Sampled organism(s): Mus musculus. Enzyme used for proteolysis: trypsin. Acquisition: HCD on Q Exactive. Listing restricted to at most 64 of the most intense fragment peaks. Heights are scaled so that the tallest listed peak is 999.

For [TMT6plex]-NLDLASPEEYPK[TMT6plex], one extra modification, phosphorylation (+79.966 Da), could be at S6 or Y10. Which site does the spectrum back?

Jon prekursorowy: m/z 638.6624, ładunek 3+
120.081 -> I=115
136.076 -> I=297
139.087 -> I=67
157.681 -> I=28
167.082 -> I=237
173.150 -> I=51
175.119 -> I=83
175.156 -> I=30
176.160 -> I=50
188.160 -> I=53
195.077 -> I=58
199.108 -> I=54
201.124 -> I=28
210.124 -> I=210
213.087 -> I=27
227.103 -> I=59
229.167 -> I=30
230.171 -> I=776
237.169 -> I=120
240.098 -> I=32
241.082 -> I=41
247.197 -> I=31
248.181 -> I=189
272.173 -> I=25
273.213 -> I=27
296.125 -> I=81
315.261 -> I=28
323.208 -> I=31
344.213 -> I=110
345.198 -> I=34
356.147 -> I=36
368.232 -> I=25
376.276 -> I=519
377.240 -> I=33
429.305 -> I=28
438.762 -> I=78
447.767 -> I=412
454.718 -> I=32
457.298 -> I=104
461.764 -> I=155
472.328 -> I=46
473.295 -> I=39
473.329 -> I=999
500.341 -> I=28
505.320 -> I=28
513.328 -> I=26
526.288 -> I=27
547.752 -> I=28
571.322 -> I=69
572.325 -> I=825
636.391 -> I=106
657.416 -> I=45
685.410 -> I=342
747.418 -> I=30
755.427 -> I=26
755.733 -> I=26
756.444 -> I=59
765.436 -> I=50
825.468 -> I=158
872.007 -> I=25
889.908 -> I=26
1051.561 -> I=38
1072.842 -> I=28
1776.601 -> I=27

The observation of y3 at 636.391 and y4 at 765.436 is consistent with S6 and inconsistent with Y10. The modification is assigned to S6: [TMT6plex]-NLDLAS[Phospho]PEEYPK[TMT6plex].

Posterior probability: 99%
Assigned peaks:
mz,ion
136.076,Imm-Y
199.108,int(PE-CO)
227.103,int(PE)
230.171,tag ion
237.169,y2²⁺
344.213,b1
356.147,int(PEE)
376.276,y1
429.305,a2
457.298,b2
473.329,y2
572.325,b3
636.391,y3
657.416,a4
685.410,b4
747.418,y4-H2O
756.444,b5
765.436,y4
825.468,b6-H3PO4
1051.561,b8-H3PO4